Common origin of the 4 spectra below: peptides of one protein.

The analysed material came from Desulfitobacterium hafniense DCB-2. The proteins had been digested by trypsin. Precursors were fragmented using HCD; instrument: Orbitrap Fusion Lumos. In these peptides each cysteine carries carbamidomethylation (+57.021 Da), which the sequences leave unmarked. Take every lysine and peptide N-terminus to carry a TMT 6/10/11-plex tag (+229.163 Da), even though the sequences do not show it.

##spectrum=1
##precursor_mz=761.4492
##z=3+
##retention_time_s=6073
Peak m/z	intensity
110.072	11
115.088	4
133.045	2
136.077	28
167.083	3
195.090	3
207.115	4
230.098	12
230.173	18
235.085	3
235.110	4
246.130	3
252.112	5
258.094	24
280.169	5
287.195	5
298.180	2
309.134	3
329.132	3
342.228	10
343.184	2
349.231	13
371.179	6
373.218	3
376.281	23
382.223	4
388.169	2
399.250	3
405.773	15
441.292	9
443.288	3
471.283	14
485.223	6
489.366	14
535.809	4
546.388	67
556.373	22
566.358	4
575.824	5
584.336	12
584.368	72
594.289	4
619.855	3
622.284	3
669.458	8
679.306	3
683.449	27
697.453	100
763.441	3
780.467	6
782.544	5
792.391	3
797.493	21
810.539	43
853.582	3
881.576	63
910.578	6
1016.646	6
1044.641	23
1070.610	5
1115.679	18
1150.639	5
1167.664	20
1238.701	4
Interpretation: GPSIIIAYAPCINHGLK 0.99
Annotation: y1 (376.28), y2 (489.37), y3 (546.39), y4 (683.45), y4(2+) (342.23), y5 (797.49), y5(2+) (399.25), y6 (910.58), y7 (1070.61), y7(2+) (535.81), y8 (1167.66), y8(2+) (584.34), y9 (1238.70), y9(2+) (619.86), b1 (287.20), b3 (471.28), b4 (584.37), b5 (697.45), b6 (810.54), b7 (881.58), b8 (1044.64), b9 (1115.68), y5-17 (780.47), y8-17 (1150.64), y8-17(2+) (575.82), b4-18 (566.36), a3 (443.29), a4 (556.37), a5 (669.46), a6 (782.54), a7 (853.58), a8 (1016.65), internal HG (195.09), internal AY-28 (207.12), internal PC-28 (230.10), internal AY (235.11), internal NH (252.11), internal PC (258.09), internal PSI-18 (280.17), internal PSI (298.18), internal NHG (309.13), internal APC (329.13), internal PCI (371.18), internal CIN (388.17), internal PCIN (485.22), internal PCINH (622.28), internal PCINHG (679.31), imm. H (110.07), imm. C(cam) (133.05), imm. Y (136.08), intact tag (230.17)

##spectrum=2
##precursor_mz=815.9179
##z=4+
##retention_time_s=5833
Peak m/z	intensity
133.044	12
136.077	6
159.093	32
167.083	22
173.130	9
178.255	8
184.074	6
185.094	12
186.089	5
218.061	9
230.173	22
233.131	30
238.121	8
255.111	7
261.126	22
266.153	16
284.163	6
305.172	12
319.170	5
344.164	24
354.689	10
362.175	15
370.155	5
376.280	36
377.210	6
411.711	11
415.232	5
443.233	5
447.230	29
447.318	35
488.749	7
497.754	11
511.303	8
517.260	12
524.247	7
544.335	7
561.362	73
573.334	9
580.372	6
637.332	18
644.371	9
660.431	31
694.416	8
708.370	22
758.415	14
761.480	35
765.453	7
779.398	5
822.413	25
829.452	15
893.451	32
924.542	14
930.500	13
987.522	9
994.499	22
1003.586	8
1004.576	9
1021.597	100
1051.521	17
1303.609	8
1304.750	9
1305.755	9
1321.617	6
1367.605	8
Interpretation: M[Oxidation]M[Oxidation]IANATGCSSIWGGSAPSVPYTVNAK 0.99
Annotation: y1 (376.28), y2 (447.32), y3 (561.36), y4 (660.43), y5 (761.48), y6 (924.54), y7 (1021.60), y7(2+) (511.30), y10 (1304.75), b1 (377.21), b2 (524.25), b3 (637.33), b4 (708.37), b5 (822.41), b6 (893.45), b7 (994.50), b8 (1051.52), y3-17 (544.34), y7-18 (1003.59), y7-17 (1004.58), y10-17(2+) (644.37), b3-64 (573.33), b5-64 (758.42), b6-64 (829.45), b7-64 (930.50), b8-64 (987.52), b11-64 (1321.62), b11-18 (1367.61), internal PS-18 (167.08), internal PS (185.09), internal AN (186.09), internal GC (218.06), internal PY-28 (233.13), internal PY (261.13), internal PSV-18 (266.15), internal PSV (284.16), internal PYT-18 (344.16), internal PYT (362.18), internal SVPY (447.23), imm. C(cam) (133.04), imm. Y (136.08), imm. W (159.09), intact tag (230.17), y10+i (1305.76)

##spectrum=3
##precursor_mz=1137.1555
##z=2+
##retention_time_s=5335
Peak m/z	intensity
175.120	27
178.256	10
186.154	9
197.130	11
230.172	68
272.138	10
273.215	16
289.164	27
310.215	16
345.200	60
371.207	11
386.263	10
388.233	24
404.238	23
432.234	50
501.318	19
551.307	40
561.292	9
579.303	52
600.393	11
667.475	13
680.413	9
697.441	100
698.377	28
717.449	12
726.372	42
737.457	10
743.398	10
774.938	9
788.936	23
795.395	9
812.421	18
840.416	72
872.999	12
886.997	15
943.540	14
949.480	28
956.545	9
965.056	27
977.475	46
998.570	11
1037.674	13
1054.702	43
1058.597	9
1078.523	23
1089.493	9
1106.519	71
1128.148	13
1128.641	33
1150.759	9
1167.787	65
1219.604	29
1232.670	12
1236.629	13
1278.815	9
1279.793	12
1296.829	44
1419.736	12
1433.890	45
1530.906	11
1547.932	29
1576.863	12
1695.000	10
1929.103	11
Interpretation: DSFFNHEIKPVIVGGR 0.99
Annotation: y1 (175.12), y3 (289.16), y4 (388.23), y5 (501.32), y6 (600.39), y7 (697.44), y8 (1054.70), y9 (1167.79), y10 (1296.83), y11 (1433.89), y11(2+) (717.45), y12 (1547.93), y13 (1695.00), y15 (1929.10), y15(2+) (965.06), b1 (345.20), b2 (432.23), b3 (579.30), b4 (726.37), b5 (840.42), b6 (977.48), b7 (1106.52), b8 (1219.60), b9 (1576.86), b9(2+) (788.94), b11(2+) (887.00), b12(2+) (943.54), y3-17 (272.14), y4-17 (371.21), y7-17 (680.41), y8-17 (1037.67), y9-17 (1150.76), y10-18 (1278.82), y10-17 (1279.79), y12-17 (1530.91), y15-17(2+) (956.55), b3-18 (561.29), b7-17 (1089.49), a2 (404.24), a3 (551.31), a4 (698.38), a5 (812.42), a6 (949.48), a7 (1078.52), precursor-18(2+) (1128.15), precursor-17(2+) (1128.64), internal PV (197.13), internal PVI (310.22), internal IKPV (667.48), internal HEIK (737.46), intact tag (230.17)

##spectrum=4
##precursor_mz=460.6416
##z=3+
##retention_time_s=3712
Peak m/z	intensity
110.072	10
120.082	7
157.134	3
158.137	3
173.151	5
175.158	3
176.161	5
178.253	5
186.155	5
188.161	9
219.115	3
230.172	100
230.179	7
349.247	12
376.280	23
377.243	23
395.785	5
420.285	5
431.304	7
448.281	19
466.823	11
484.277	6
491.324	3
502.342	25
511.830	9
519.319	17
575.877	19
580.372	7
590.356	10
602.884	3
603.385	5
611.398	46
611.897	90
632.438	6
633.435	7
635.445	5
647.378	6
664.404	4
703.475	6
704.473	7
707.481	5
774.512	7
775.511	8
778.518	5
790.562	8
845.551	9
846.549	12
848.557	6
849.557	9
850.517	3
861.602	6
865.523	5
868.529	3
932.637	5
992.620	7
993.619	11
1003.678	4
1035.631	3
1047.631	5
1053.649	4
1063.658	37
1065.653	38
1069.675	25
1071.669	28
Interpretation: FAAAGKK 0.99
Annotation: y1 (376.28), y3 (790.56), y3(2+) (395.79), y4 (861.60), y4(2+) (431.30), y5 (932.64), y5(2+) (466.82), y6 (1003.68), y6(2+) (502.34), b1 (377.24), b2 (448.28), b3 (519.32), b4 (590.36), b5 (647.38), a1 (349.25), a2 (420.29), a3 (491.32), imm. F (120.08), intact tag (230.17)

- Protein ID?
  Pyruvate:ferredoxin oxidoreductase (Dhaf_0054, B8FY18).

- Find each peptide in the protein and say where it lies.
  DSFFNHEIKPVIVGGR (345-360), MMIANATGCSSIWGGSAPSVPYTVNAK (834-860), FAAAGKK (1017-1023), GPSIIIAYAPCINHGLK (1065-1081).

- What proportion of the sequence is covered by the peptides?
  67 of the 1176 residues, or 6%.